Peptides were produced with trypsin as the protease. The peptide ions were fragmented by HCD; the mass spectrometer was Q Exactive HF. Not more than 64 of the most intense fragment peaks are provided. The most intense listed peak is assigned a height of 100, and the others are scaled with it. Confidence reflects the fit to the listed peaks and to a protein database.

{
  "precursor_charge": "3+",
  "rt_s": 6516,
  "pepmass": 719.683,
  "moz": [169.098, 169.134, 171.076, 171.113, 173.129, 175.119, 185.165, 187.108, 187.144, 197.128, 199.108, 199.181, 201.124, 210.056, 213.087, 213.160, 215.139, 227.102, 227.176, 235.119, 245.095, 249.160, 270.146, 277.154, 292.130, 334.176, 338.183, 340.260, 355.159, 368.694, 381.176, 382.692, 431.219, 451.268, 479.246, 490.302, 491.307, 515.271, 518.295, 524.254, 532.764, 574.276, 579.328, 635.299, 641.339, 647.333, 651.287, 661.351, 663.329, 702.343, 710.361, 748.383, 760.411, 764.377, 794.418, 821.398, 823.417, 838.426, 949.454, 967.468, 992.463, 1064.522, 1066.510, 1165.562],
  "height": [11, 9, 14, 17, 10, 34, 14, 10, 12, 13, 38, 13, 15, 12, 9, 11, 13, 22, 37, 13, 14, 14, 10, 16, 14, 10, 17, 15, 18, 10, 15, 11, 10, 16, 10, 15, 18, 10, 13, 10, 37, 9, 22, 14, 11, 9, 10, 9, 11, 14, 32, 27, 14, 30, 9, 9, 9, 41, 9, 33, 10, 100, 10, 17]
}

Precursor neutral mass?
Subtract 1.00728 from the m/z and multiply the result by 3: 2156.027 Da.

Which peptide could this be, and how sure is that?
TPAPHM(ox)IPMTPEQMQIYR [95%]; or TPAPHMIPM(ox)TPEQMQIYR [5%]
The fragments leave the site open.

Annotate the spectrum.
169.098 [PA internal], 171.113 [a(2)], 175.119 [y(1)], 199.108 [b(2)], 227.102 [PE internal], 235.119 [PH internal], 249.160 [IY-CO internal], 270.146 [b(3)], 277.154 [IY internal], 338.183 [y(2)], 355.159 [PEQ internal], 382.692 [b(7)++], 431.219 [b(8)++], 451.268 [y(3)], 524.254 [y(8)-NH3++], 532.764 [y(8)++], 579.328 [y(4)], 651.287 [b(6)], 663.329 [PAPHM(ox)I internal], 710.361 [y(5)], 764.377 [b(7)], 821.398 [y(6)-NH3], 838.426 [y(6)], 949.454 [y(7)-H2O], 967.468 [y(7)], 992.463 [b(9)], 1064.522 [y(8)], 1165.562 [y(9)]

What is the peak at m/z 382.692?
m/z 382.692 is labelled b(7)++, which refers to the first 7 residues (TPAPHMI), charge 2+.

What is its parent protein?
Splicing factor 3B subunit 1 domain-containing protein (sftb-1, G5EEQ8, Caenorhabditis elegans), residues 377 to 394.

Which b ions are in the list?
b2, b3, b6, b7, b8 and b9.